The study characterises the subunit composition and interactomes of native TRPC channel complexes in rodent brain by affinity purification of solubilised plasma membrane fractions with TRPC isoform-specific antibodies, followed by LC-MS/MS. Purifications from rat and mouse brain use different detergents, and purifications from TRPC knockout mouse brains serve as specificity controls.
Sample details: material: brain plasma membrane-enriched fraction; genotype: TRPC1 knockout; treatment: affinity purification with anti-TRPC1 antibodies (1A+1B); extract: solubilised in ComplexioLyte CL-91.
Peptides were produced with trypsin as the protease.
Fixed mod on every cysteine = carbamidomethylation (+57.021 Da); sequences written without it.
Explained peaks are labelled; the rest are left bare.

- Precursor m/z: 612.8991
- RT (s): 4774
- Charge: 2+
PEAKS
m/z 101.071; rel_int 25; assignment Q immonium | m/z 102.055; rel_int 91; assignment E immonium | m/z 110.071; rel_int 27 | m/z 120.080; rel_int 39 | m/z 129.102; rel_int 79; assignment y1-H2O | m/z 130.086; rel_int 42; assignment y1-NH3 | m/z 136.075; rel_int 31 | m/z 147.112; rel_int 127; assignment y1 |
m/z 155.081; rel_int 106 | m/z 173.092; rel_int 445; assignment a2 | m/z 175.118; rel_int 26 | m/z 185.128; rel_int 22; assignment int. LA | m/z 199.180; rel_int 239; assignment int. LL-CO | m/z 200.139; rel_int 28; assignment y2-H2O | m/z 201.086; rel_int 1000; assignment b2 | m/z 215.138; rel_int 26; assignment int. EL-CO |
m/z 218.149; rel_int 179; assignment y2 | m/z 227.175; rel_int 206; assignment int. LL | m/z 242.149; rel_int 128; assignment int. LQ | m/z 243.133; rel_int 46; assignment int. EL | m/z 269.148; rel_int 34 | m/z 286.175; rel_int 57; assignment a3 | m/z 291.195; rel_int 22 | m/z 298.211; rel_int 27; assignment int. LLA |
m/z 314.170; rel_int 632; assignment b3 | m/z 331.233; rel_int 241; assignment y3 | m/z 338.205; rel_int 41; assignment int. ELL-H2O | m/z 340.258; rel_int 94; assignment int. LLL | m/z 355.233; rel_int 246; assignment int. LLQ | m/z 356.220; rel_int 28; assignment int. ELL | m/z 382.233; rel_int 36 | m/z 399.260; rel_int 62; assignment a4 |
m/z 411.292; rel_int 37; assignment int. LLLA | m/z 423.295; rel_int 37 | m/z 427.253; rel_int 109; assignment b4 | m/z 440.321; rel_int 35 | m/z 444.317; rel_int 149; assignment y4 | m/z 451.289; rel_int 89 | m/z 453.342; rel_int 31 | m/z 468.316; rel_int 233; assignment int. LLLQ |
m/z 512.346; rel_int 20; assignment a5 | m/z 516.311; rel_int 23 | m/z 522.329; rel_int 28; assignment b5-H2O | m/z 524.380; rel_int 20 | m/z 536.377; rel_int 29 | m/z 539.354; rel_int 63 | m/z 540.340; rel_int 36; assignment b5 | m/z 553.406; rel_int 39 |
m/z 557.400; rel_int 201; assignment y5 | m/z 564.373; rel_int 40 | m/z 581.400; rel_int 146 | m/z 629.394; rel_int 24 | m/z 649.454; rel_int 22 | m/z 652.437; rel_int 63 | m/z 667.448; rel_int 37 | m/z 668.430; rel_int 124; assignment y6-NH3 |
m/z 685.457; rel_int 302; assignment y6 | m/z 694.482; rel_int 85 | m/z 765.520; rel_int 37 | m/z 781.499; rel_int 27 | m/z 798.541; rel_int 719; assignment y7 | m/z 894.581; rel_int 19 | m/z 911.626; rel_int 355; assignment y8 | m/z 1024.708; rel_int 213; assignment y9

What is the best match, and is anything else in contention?
AELLLQLLLAK, probability 99%

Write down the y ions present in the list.
y1, y2, y3, y4, y5, y6, y7, y8 and y9.